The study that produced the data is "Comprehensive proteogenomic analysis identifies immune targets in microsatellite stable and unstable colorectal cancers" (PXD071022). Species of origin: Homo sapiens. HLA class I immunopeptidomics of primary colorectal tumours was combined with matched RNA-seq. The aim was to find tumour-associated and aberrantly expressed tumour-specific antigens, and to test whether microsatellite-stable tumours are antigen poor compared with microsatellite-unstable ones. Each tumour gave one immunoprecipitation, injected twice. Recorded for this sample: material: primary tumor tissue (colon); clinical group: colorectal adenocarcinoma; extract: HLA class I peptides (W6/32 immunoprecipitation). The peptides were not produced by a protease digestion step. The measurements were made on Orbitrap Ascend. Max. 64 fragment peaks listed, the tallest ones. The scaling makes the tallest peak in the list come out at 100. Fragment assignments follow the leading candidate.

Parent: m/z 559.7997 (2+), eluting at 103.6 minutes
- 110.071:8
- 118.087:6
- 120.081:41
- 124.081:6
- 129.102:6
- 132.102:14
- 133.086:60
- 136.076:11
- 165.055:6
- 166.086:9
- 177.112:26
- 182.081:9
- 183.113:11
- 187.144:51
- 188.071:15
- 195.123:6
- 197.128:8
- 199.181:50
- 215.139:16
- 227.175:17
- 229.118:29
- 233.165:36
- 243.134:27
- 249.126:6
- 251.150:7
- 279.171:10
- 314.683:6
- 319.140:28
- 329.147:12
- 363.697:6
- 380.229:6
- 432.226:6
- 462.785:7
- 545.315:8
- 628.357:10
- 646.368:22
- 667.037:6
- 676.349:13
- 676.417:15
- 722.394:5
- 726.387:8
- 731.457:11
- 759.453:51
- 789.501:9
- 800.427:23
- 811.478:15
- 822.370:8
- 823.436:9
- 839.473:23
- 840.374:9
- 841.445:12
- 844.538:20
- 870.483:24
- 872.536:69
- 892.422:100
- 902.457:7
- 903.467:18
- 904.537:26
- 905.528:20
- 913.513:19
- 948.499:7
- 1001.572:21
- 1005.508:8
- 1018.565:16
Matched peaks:
110.071	H immonium
136.076	Y immonium
182.081	y1
199.181	a2
227.175	b2
319.140	y2
432.226	y3
676.349	y5
892.422	y7
1005.508	y8
Ranking: {"LLSEMLLHY": "99%"}
Mods: none; Chemical formula: C52H83N11O14S; Theoretical neutral mass: 1117.5842 Da; Precursor error: +0.6 ppm; Bonds covered: 6 of 8; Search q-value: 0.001; Taxon: Homo sapiens; Measured neutral mass: 1117.585 Da; Stretches of unproven order: S3-E4, M5-L6
Probably co-isolated: VNDIQRLLF, 2+, precursor 559.32. Ions: y1 166.086, y2 279.171, b3 329.147, y5 676.417, b6 726.387, y6 789.501, b7 839.473, y8 1018.565